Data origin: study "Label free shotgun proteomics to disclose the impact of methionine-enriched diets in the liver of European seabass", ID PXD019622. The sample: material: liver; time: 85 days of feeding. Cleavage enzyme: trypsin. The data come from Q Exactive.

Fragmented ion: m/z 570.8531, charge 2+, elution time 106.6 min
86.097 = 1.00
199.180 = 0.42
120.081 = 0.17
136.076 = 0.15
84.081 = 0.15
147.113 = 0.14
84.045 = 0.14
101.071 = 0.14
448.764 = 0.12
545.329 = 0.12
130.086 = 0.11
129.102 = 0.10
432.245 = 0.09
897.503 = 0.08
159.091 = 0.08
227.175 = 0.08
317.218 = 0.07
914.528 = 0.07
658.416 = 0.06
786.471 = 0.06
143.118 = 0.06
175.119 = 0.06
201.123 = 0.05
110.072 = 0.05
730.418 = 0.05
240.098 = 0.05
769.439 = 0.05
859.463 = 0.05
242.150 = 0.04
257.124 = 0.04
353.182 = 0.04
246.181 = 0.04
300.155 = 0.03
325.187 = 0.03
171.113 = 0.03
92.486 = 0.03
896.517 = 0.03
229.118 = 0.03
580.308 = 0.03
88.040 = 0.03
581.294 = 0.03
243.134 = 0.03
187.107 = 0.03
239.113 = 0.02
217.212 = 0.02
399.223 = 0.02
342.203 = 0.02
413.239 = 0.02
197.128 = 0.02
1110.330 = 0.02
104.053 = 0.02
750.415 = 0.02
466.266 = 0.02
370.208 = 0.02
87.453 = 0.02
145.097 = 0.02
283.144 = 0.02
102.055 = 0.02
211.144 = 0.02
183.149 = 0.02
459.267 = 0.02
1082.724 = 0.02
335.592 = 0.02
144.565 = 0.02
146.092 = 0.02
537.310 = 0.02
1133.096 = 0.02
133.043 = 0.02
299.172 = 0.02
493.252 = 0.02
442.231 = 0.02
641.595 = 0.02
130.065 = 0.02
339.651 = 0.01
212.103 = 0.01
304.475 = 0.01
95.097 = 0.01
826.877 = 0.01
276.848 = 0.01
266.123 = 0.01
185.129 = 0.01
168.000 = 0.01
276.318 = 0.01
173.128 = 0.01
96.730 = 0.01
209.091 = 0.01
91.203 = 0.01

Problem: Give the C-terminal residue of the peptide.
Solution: Lysine (K)

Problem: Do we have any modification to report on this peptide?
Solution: No, nothing to report.

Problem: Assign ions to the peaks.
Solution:
* 147.113 = y1 +K
* 246.181 = y2 +V
* 317.218 = y3 +A
* 432.245 = y4 +D
* 545.329 = y5 +L
* 658.416 = y6 +I
* 786.471 = y7 +Q
* 914.528 = y8 +Q
* 227.175 = b2 +LI
* 129.102 = y1-H2O
* 130.086 = y1-NH3
* 769.439 = y7-NH3
* 896.517 = y8-H2O
* 897.503 = y8-NH3
* 448.764 = y8-H2O 2+
* 466.266 = b4-NH3
* 199.180 = a2
* 143.118 = int AV-CO
* 171.113 = int AV
* 201.123 = int LD-CO
* 229.118 = int LD
* 242.150 = int IQ
* 257.124 = int QQ
* 300.155 = int LDA
* 342.203 = int ILD
* 370.208 = int IQQ
* 399.223 = int LDAV
* 413.239 = int ILDA
* 84.045 = Q-NH3 immonium
* 84.081 = K-NH3 immonium
* 86.097 = L/I immonium
* 88.040 = D immonium
* 101.071 = Q immonium

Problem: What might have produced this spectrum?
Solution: LIQQILDAVK [very high]

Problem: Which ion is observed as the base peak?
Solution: The peak at m/z 86.097 is L/I immonium: the immonium ion of leucine or isoleucine.

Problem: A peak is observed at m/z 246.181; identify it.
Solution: That's y2 at m/z 246.181, in other words the last 2 residues (VK), charge 1+.

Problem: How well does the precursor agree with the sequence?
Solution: Theory gives m/z 570.8530; the error is then +0.2 ppm.